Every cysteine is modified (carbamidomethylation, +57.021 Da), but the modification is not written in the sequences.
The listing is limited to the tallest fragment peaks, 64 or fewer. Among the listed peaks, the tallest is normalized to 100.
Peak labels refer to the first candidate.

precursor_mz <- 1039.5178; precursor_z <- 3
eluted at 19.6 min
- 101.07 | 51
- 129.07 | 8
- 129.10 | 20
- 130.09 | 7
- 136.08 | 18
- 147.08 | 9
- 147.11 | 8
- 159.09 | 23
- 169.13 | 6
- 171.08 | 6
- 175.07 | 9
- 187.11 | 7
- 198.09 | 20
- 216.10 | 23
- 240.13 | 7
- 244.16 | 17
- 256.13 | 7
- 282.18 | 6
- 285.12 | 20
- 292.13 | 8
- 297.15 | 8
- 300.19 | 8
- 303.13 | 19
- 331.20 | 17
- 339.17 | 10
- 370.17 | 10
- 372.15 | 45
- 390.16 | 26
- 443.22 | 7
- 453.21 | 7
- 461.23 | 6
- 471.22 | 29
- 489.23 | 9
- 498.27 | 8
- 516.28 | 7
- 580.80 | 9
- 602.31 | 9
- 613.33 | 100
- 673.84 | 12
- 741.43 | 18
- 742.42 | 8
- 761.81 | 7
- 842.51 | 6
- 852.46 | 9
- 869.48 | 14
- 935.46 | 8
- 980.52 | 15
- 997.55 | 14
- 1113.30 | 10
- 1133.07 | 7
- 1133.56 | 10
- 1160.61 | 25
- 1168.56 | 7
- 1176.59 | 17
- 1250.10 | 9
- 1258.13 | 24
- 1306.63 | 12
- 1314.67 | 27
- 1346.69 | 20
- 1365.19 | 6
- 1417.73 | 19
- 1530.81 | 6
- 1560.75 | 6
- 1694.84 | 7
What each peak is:
147.11 y1+ +K
244.16 y2+ +P
331.20 y3+ +S
516.28 y5+ +GQ
613.33 y6+ +P
741.43 y7+ +K
869.48 y8+ +Q
997.55 y9+ +Q
1160.61 y10+ +Y
580.80 y10++
1346.69 y11+ +W
673.84 y11++
1417.73 y12+ +A
1530.81 y13+ +L
1133.07 y19++
1176.59 y20++ +S
1258.13 y21++ +Y
1314.67 y22++ +L
175.07 b2+ +SS
303.13 b3+ +Q
390.16 b4+ +S
489.23 b5+ +V
602.31 b6+ +L
129.10 y1-H2O+
130.09 y1-NH3+
498.27 y5-H2O+
852.46 y8-NH3+
980.52 y9-NH3+
285.12 b3-H2O+
372.15 b4-H2O+
471.22 b5-H2O+
147.08 a2+
461.23 a5+
187.11 int SV
198.09 int SQ-H2O
216.10 int SQ
282.18 int SVL-H2O
292.13 int YQ
300.19 int SVL
370.17 int PGQS
101.07 imm Q
136.08 imm Y
159.09 imm W
Call: SSQSVLYSSNQKNYLAWYQQKPGQSPK
Certainty: very high, 99%
Modifications: none; Formula: C139H210N38O44; Matched intensity: 83%; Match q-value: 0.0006

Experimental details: Proteolysis was carried out with trypsin. MS instrument: Q Exactive HF | fragmentation: HCD.